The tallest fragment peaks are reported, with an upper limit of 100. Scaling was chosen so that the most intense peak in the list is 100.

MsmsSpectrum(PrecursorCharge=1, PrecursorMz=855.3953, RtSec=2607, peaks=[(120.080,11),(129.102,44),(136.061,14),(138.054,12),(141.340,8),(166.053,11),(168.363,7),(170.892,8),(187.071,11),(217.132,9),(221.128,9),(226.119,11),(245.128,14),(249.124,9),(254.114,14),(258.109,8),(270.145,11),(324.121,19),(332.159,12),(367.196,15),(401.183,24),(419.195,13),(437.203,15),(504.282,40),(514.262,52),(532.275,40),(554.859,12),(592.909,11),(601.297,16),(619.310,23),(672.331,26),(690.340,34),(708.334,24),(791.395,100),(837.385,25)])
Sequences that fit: {"FPSSISAM(ox)": "99%"}
Modified residues: oxidation on M8
Theoretical neutral mass: 854.3844 Da
Error: +4.2 ppm
Matched intensity: 71%
Backbone bonds with an ion: 7 of 7
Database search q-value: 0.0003
Source protein: ER membrane protein complex subunit 1 (EMC1, Q8N766)
Location: 840-847
Species: Homo sapiens
Precursor neutral mass: 854.388 Da
Peaks accounted for:
mz,ion
120.080,Imm-F
166.053,y1
217.132,a2
245.128,b2
324.121,y3
332.159,b3
401.183,b4-H2O
419.195,b4
437.203,y4
504.282,a5
514.262,b5-H2O
532.275,b5
601.297,b6-H2O
619.310,b6
672.331,b7-H2O
690.340,b7
708.334,y7
791.395,precursor-CH4SO
837.385,precursor-H2O

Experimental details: Source organism: Homo sapiens. Sample conditions: strain: C1R.B*35:01; material: B-lymphoblastoid cells; genotype: transfected with HLA-B*35:01; treatment: uninfected; extract: HLA class I peptides immunopurified with W6/32 antibody; fraction: pool 8. The peptides were measured without protease digestion. Spectrometer: Q Exactive.